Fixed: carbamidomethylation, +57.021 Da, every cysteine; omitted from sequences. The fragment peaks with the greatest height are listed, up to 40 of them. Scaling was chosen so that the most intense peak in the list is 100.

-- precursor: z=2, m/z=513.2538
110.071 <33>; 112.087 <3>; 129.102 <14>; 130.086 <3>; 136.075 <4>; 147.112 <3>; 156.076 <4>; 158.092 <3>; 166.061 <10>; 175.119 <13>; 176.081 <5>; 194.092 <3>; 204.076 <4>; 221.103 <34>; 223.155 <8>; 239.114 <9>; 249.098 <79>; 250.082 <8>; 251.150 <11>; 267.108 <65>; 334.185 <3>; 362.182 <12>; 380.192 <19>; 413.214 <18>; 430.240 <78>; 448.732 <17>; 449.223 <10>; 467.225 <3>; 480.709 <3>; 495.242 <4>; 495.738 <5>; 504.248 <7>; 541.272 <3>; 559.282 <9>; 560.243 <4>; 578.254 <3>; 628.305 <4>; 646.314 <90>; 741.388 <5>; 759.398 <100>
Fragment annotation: 175.119: y1, 430.240: y4, 559.282: y5, 646.314: y6, 759.398: y7, 448.732: y8²⁺, 267.108: b2, 380.192: b3, 467.225: b4, 158.092: y1-NH3, 413.214: y4-NH3, 541.272: y5-H2O, 628.305: y6-H2O, 741.388: y7-H2O, 249.098: b2-H2O, 362.182: b3-H2O, 578.254: b5-H2O, 239.114: a2, 504.248: parent-H2O²⁺, 223.155: internal-HL-CO, 251.150: internal-HL, 110.071: imm(H), 112.087: imm(R-NH3)
Putative IDs:
* EHLSEPGTR (0.99)
Calculated mass: 1024.4938 Da | Precursor error: -0.7 ppm | Bonds covered: 6 of 8 | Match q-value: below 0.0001 | Protein match: Phospholipase A-2-activating protein (Plaa, P27612) | Order taken from the database: P6-T8

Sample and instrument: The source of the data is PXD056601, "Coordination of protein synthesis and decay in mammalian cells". The sample was obtained from Mus musculus. Proteolytic enzyme: trypsin. The measurements used Orbitrap Exploris 480 as the mass spectrometer and HCD for fragmentation.